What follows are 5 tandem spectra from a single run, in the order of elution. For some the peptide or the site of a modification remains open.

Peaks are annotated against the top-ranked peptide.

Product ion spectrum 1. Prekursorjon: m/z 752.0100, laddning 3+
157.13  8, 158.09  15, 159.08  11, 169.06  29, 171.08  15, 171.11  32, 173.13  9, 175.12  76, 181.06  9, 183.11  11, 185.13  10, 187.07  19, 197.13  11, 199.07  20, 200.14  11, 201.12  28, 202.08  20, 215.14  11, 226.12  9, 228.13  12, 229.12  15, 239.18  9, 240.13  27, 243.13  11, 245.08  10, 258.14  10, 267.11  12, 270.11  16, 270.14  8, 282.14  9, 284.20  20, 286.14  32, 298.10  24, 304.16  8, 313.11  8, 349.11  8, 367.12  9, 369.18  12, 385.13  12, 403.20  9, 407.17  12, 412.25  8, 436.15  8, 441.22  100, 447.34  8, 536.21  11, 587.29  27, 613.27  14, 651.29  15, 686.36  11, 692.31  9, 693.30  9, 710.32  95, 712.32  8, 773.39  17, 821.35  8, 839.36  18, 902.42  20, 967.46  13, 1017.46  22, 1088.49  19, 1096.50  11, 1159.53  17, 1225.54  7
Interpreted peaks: y1 175.12; y2 304.16; y3 441.22; y5 613.27; y6 710.32; y7 839.36; y8 967.46; y9 1096.50; y10 1225.54; b2 187.07; y1-NH3 158.09; y6-H2O 692.31; y6-NH3 693.30; y7-H2O 821.35; b2-H2O 169.06; b3-H2O 298.10; b4-H2O 385.13; a2 159.08; LG internal 171.11; N[Deamidated]L-CO internal 201.12; LE-CO internal 215.14; N[Deamidated]L internal 229.12; EK-H2O internal 240.13; LE internal 243.13; EK internal 258.14; HE internal 267.11; PGD internal 270.11; LGL internal 284.20; N[Deamidated]LG internal 286.14; PGDH internal 407.17; PGDHE internal 536.21
Suggested sequence: EGESN[Deamidated]LGLDLEEKEPGDHER, 0.80; EGESNLGLDLEEKEPGDHER as its M+1 isotope, 0.20

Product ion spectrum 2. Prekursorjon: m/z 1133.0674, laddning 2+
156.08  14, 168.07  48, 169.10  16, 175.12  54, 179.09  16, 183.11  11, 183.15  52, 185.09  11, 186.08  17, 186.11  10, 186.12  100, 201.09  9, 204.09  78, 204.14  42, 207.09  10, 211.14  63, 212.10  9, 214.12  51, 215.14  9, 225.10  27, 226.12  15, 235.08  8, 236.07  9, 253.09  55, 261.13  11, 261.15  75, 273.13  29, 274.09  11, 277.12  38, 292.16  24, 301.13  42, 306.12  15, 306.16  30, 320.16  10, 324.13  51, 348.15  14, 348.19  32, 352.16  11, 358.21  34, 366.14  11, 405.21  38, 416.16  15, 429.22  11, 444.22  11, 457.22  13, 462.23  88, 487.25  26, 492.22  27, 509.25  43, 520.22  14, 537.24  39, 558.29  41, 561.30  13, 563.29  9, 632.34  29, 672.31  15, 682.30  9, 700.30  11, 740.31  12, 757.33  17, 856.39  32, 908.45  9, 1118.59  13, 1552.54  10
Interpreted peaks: y2 204.14; y3 261.15; y4 348.19; y5 405.21; y6 462.23; y7 561.30; y8 632.34; y10 908.45; y12 1118.59; b2 214.12; b5 537.24; b6 700.30; b7 757.33; b8 856.39; y6-H2O 444.22; b5-NH3 520.22; b6-H2O 682.30; b7-NH3 740.31; a2 186.12; a5 509.25; a6 672.31; YGV internal 320.16; ADH internal 324.13; FEA internal 348.15; PLF internal 358.21; DHY internal 416.16; HYGV internal 457.22; PLFE internal 487.25; PLFEA internal 558.29
Suggested sequence: NVADHYGVYKPLFEAVGGSGGK, 0.99
Order not shown by the fragments: N1-V2, A3-H5, Y9-K10, P11-L12, F13-E14, G21-K22

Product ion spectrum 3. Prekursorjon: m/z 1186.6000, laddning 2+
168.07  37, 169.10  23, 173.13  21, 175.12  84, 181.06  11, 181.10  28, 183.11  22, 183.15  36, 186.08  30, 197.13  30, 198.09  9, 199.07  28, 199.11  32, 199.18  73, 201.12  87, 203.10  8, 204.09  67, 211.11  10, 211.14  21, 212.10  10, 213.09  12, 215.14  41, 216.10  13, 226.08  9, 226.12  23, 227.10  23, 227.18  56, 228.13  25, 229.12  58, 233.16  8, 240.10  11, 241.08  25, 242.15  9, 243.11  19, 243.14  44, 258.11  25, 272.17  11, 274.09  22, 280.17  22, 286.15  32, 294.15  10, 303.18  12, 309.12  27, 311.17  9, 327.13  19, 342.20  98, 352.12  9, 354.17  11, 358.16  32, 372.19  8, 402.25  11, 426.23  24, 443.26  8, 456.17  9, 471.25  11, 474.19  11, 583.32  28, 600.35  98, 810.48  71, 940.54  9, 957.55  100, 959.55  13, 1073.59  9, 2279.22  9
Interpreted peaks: y1 175.12; y2 303.18; y3 402.25; y5 600.35; y7 810.48; y8 957.55; b2 227.18; b3 342.20; y2-NH3 286.15; y5-NH3 583.32; a2 199.18; DIE internal 358.16; PTVQ internal 426.23; LDIE internal 471.25; ESQE internal 474.19
Suggested sequence: LLDIESQEELEDFPLPTVQR as its M+1 isotope, 0.60; LLDIESQ[Deamidated]EELEDFPLPTVQR, 0.30

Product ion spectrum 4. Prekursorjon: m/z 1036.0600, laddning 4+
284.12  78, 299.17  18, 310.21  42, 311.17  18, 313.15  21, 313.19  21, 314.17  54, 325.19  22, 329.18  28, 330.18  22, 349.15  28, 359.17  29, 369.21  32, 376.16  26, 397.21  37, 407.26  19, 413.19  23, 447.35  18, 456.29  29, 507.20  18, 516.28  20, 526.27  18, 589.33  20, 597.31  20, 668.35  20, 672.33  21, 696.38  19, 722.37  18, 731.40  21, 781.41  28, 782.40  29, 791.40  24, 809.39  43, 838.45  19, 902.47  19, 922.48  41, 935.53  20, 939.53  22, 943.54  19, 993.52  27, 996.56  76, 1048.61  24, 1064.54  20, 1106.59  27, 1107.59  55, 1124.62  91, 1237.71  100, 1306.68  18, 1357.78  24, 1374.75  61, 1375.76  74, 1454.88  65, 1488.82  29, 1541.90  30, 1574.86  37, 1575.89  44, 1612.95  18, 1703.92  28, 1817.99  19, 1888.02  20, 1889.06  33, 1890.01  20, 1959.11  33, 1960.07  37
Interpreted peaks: y4 456.29; y8 939.53; y9 996.56; y10 1124.62; y11 1237.71; y12 1374.75; y14 1574.86; y15 1703.92; y17 1888.02; y18 1959.11; b5 589.33; y10-NH3 1107.59; y17-H2O²⁺ 935.53; y27-NH3²⁺ 1488.82; b3-H2O 310.21; PEG internal 284.12; LQG internal 299.17; TLN-H2O internal 311.17; LQA internal 313.19; LEA internal 314.17; TLN internal 329.18; NML internal 359.17; NFN internal 376.16; LPEG internal 397.21; FQH internal 413.19; NFNM internal 507.20; LFQH internal 526.27; PEGLFQ internal 672.33; y12+i 1375.76
Suggested sequence: LTLNFNMLEALPEGLFQHLAALESLHLQGNQLQALPR as its M+1 isotope, 0.90
Order not shown by the fragments: L1-F5, N6-L19, A21-L22, S24-L25, N30-Q33, A34-R37

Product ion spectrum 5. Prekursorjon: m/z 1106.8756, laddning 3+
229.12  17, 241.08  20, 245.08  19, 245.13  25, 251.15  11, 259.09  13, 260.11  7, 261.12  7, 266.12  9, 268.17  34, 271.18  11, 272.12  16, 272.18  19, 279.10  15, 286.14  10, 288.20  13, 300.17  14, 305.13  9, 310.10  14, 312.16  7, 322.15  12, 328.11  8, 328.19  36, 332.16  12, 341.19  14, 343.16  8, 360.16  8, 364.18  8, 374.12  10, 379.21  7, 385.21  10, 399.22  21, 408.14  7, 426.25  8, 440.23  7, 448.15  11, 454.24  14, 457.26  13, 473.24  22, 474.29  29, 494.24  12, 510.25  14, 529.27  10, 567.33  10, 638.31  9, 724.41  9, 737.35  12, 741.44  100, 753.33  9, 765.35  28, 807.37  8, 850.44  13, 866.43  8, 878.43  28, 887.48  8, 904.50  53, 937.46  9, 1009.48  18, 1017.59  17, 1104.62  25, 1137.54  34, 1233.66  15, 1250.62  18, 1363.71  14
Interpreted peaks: y2 288.20; y3 474.29; y6 741.44; y7 904.50; y8 1017.59; y9 1104.62; y10 1233.66; b3 272.12; b4 385.21; b8 765.35; b9 878.43; b10 1009.48; b11 1137.54; b12 1250.62; b13 1363.71; y2-NH3 271.18; y3-NH3 457.26; y6-NH3 724.41; y7-NH3 887.48; a8 737.35; a9 850.44; LD internal 229.12; EE-H2O internal 241.08; DE internal 245.08; HL internal 251.15; EE internal 259.09; MQ internal 260.11; YP internal 261.12; GAH internal 266.12; PAV internal 268.17; LW-CO internal 272.18; YD internal 279.10; LW internal 300.17; YPA internal 332.16; DEE internal 374.12; GAHL internal 379.21; YDE internal 408.14; PAVW internal 454.24; HLMQ internal 510.25; PAVWL internal 567.33
Suggested sequence: AEALDGAHLMQILWYDEEESLYPAVWLR, 0.99
Order not shown by the fragments: A1-A3, D5-H8, W14-E18, P23-V25, L27-R28

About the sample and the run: The material is from Homo sapiens. The sample: material: urinary exosomes. The digestion used trypsin. The technique used to fragment the peptides was HCD.